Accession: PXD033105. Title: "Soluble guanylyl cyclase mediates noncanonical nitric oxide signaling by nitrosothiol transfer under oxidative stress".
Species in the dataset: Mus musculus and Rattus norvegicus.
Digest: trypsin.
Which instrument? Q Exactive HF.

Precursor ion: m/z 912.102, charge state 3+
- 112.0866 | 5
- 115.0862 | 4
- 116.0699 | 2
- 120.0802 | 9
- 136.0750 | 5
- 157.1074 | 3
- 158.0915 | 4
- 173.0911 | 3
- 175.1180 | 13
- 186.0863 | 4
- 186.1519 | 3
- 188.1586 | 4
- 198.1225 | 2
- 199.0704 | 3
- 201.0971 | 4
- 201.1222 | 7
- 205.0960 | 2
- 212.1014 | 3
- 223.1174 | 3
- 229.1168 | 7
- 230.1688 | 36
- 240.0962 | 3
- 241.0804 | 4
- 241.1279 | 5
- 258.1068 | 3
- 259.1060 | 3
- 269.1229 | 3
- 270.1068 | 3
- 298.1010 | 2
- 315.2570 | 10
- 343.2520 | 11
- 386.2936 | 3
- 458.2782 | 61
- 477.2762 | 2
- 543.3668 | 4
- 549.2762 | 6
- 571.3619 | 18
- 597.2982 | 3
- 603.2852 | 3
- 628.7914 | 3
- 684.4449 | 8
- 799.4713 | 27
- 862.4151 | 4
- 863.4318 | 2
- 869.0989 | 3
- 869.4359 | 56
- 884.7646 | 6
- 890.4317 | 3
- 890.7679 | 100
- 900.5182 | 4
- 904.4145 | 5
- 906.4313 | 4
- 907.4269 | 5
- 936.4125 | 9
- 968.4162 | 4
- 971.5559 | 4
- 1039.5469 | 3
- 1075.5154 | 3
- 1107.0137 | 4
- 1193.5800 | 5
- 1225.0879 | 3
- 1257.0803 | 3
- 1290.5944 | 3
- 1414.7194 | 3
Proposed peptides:
1. (tmt)-LDILDTAGQEEFGAM(ox)REQYM(ox)R [probable]
Elemental formula: C113[13C]4H185N30[15N]O40S2; Calculated mass: 2733.2941 Da; Bonds covered: 9 of 20
Labelled peaks:
112.0866	imm R-17
120.0802	imm F
136.0750	imm Y
157.1074	y(1)-18
158.0915	y(1)-17
175.1180	y(1)
230.1688	whole tag
315.2570	a(1)
343.2520	b(1)
458.2782	b(2)
543.3668	a(3)
549.2762	y(4)-64
571.3619	b(3)
684.4449	b(4)
799.4713	b(5)
890.7679	parent-64^3+
900.5182	b(6)
906.4313	parent-17^3+
936.4125	y(16)-64^2+
968.4162	y(16)^2+
971.5559	b(7)
1414.7194	b(11)